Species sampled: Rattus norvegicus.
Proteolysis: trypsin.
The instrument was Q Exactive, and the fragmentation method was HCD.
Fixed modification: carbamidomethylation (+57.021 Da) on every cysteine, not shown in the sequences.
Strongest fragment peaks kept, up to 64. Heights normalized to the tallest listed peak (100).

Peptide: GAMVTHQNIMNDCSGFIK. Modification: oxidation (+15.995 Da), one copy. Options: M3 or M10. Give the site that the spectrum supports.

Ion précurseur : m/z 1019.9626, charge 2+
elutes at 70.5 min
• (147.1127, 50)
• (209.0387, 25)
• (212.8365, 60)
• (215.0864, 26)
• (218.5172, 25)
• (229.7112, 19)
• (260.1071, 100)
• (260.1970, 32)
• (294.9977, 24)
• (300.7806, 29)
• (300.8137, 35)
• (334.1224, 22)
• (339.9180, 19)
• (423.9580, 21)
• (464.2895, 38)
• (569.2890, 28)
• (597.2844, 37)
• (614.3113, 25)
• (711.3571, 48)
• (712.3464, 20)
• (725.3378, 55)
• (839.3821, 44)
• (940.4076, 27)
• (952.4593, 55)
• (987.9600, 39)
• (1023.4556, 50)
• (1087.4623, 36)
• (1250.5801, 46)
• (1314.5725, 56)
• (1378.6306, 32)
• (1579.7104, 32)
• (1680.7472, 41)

Placement on M10 fits b3 at 260.1071, b7 at 725.3378 and y11 at 1314.5725; placement on M3 does not. The peptide is GAMVTHQNIM[Oxidation]NDCSGFIK, with the modification on M10.

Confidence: 0.99
Peaks accounted for: 147.11 y1; 260.20 y2; 464.29 y4; 711.36 y6; 940.41 y8; 1087.46 y9; 1314.57 y11; 1579.71 y13; 1680.75 y14; 260.11 b3; 597.28 b6; 725.34 b7; 839.38 b8; 952.46 b9; 1023.46 y9-CH4SO; 1250.58 y11-CH4SO; 569.29 a6; 987.96 prec-CH4SO++